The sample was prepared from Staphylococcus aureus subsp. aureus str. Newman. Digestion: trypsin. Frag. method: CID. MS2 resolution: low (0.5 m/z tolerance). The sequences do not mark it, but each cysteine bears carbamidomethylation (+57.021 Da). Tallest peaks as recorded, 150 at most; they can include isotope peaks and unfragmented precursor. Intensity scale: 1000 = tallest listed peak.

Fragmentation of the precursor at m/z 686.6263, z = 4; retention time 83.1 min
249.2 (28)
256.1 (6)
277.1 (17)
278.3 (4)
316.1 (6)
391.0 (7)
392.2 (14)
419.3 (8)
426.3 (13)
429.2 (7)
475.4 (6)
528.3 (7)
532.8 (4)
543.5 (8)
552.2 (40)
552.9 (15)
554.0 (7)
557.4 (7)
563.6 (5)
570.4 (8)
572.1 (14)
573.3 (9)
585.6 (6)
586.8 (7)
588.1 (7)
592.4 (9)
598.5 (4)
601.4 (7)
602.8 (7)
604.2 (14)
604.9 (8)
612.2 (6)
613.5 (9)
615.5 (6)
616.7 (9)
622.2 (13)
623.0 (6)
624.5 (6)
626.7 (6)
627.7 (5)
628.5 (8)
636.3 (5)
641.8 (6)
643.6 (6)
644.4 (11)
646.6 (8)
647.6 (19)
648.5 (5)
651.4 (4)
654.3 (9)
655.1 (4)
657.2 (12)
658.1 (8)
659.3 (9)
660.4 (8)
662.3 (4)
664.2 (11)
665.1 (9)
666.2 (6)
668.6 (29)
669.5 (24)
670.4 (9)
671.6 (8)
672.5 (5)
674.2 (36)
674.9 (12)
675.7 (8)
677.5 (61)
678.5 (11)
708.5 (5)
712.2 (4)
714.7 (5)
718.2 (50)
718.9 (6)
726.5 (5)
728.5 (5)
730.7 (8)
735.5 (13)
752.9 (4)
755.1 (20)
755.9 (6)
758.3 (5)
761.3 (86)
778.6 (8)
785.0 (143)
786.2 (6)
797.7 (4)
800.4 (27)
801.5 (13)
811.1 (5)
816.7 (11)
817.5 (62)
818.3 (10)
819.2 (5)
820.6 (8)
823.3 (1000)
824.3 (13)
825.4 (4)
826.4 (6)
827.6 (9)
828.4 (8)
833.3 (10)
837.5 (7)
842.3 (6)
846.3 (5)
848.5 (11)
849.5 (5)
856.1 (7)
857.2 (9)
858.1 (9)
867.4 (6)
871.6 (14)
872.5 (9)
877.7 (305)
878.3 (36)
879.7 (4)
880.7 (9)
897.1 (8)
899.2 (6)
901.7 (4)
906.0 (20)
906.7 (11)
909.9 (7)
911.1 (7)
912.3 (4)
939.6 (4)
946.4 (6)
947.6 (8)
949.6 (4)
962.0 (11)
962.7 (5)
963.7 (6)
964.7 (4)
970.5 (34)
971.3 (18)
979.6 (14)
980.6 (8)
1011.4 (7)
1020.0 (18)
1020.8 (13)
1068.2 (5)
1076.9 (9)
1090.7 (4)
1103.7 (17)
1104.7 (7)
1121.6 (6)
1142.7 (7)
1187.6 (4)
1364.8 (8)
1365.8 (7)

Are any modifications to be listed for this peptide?
Yes, the peptide carries a heavy SILAC label on K11, a heavy SILAC label on K23 and a heavy SILAC label on K24.

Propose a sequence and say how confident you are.
IYDAELVETNK[Label:13C(6)15N(2)]INEPGTIIETTK[Label:13C(6)15N(2)]K[Label:13C(6)15N(2)] (prob. 0.99)

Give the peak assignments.
552.2 is y10++, 674.2 is y12++, 906.0 is y16++, 970.5 is y17++, 718.2 is y19+++, 761.3 is y20+++, 785.0 is y21+++, 823.3 is y22+++, 877.7 is y23+++, 249.2 is a2

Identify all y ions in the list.
y10, y12, y16, y17, y19, y20, y21, y22 and y23.